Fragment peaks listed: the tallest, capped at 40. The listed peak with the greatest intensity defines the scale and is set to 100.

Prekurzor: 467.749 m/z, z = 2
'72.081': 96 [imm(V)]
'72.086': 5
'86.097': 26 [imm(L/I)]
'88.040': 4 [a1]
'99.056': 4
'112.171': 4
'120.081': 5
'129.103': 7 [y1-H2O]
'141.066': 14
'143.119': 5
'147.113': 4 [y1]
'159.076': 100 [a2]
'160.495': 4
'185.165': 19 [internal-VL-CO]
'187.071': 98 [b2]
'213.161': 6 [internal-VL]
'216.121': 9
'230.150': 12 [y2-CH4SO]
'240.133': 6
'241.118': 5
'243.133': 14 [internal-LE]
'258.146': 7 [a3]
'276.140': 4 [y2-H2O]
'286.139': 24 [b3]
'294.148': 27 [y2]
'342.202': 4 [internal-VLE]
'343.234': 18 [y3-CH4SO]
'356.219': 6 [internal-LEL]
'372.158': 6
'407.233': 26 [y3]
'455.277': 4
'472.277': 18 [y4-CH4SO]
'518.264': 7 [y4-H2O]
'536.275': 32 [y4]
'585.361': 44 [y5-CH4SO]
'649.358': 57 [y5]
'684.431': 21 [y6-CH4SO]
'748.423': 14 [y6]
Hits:
1. DAVLELM[Oxidation]K (very strong, 99%)
Molecular formula: C40H71N9O14S; Calculated mass: 933.4841 Da; Share of listed intensity explained: 91%; Bonds covered: 6 of 7; Precursor neutral mass: 933.483 Da

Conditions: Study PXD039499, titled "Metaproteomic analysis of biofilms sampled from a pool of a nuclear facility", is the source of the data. Biofilms were scraped from the walls of a nuclear facility storage pool at four locations. Each sample was analysed once by metaproteomics to identify taxa and compare the functions of the two main genera. Conditions of this sample: organism: biofilm bacterial community (Sphingomonas, Caulobacter, Acidovorax); material: biofilm scraped from pool wall; setting: storage pool for radioactive materials in a nuclear facility. Digestion protease: trypsin. The mass spectrometer was Q Exactive HF.